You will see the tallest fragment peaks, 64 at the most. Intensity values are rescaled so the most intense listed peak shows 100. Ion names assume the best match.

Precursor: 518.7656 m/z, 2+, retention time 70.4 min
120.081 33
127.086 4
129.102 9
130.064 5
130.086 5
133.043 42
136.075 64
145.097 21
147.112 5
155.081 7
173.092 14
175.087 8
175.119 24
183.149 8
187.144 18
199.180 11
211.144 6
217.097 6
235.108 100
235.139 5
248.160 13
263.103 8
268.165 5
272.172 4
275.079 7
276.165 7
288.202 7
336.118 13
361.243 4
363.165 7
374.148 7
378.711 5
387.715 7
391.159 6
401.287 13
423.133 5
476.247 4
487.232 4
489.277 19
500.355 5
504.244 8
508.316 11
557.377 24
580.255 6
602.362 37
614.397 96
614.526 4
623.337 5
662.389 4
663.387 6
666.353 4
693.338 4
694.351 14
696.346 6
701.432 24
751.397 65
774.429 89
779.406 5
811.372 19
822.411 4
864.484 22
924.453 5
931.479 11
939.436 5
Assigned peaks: immonium F at 120.081; immonium C(cam) at 133.043; y1 at 175.119; a2 at 235.108; b2 at 263.103; C(+57.02)GG internal at 275.079; y2 at 288.202; C(+57.02)GGV internal at 374.148; y7 2+ at 387.715; y3 at 401.287; b3 at 423.133; y4 at 500.355; y5 at 557.377; y6 at 614.397; y7 at 774.429
Suggested sequence: DFC(+57.02)GGVIIR (firm)
Chemical formula: C45H73N13O13S
Calculated mass: 1035.5172 Da
Intensity explained: 46%
Bonds covered: 7 of 8
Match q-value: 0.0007
Neutral mass: 1035.517 Da
Stretches of unproven order: D1-F2

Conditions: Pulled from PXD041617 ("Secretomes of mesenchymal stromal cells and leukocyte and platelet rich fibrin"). Sampled organism(s): Homo sapiens. Recorded for this sample: material: L-PRF conditioned medium; extract: conditioned medium, 3 kDa ultrafiltration. Proteins were cut into peptides with trypsin. Acquisition details: instrument LTQ Orbitrap Elite, fragmentation HCD.